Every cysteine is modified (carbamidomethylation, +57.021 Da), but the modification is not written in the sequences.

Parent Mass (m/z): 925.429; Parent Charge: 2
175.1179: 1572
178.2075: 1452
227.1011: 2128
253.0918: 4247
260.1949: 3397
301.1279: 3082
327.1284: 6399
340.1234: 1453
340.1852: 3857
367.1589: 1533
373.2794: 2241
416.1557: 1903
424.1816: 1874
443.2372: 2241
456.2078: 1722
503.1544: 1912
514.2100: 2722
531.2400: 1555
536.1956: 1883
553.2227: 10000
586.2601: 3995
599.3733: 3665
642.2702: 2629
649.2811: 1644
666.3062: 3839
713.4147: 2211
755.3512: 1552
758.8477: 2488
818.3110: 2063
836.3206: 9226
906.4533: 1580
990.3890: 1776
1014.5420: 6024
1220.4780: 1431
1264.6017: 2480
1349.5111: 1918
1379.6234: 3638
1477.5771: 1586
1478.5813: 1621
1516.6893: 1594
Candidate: GLYHDSM[+31.9898]PGTEEQLLK
Confidence in the match: fairly confident
Alternatives: none close
PTMs: dioxidation on M7
Elemental formula: C79H124N20O29S
Monoisotopic mass: 1848.8564 Da
Backbone bonds with an ion: 9 of 15
Measured neutral mass: 1848.843 Da
Residues whose order the peaks leave open: G1-Y3, S6-M7, P8-G9, T10-E11, L15-K16
Annotated peaks: 260.1949 is y2 | 340.1234 is int HDS | 373.2794 is y3 | 416.1557 is int YHD | 503.1544 is int HDSM[+31.9898] | 514.2100 is int PGTEE | 586.2601 is b5 | 642.2702 is int PGTEEQ | 758.8477 is y13(2+) | 818.3110 is b7-H2O | 836.3206 is b7 | 990.3890 is b9 | 1014.5420 is y9 | 1220.4780 is b11 | 1264.6017 is y11 | 1349.5111 is b12 | 1379.6234 is y12 | 1477.5771 is b13 | 1478.5813 is b13 iso1 | 1516.6893 is y13

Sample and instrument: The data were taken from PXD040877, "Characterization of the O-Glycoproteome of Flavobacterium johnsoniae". The sample under study is from Flavobacterium johnsoniae UW101. Conditions of this sample: strain: UW101; material: soluble fraction; extract: SDS-PAGE gel bands, trypsin digest. Digestion was done with trypsin. The peptides were measured on Orbitrap Fusion Lumos.